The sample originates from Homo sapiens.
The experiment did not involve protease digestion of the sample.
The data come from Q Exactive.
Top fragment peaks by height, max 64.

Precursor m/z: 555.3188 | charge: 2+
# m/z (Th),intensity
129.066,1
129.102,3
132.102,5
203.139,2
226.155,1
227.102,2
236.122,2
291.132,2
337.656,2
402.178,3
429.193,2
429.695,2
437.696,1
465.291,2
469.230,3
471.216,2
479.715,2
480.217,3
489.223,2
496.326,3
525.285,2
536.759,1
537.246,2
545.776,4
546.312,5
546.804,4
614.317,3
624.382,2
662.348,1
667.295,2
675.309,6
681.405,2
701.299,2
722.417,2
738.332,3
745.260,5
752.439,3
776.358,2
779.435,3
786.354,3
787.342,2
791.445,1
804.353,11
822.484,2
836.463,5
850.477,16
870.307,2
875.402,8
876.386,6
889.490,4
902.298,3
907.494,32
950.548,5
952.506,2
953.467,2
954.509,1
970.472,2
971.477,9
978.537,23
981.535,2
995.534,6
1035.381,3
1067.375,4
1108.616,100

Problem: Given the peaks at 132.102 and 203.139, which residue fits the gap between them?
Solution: The spacing of 71.037 matches alanine (A), whose residue mass is 71.037.

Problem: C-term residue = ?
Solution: Residue: leucine or isoleucine (L/I).

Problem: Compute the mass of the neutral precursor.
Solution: 1108.623 Da, from (m/z − 1.00728) × 2.

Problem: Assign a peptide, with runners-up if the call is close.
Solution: KPKAAPEGAGAL - very strong

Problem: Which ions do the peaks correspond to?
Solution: 132.102: y1; 203.139: y2; 226.155: b2; 496.326: b5; 546.312: parent-H2O++; 546.804: parent-NH3++; 614.317: y7; 722.417: b7; 779.435: b8; 822.484: a9; 850.477: b9; 889.490: b10-H2O; 907.494: b10; 950.548: a11; 978.537: b11; 981.535: y11

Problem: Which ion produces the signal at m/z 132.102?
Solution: Assignment for m/z 132.102: y1, i.e. the last residue (L), charge 1+.

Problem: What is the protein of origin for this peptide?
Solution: RNA polymerase II subunit A C-terminal domain phosphatase (CTDP1, Q9Y5B0), residues 486 to 497.

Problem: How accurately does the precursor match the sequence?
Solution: The mass error is -0.9 ppm, as the calculated m/z is 555.3193.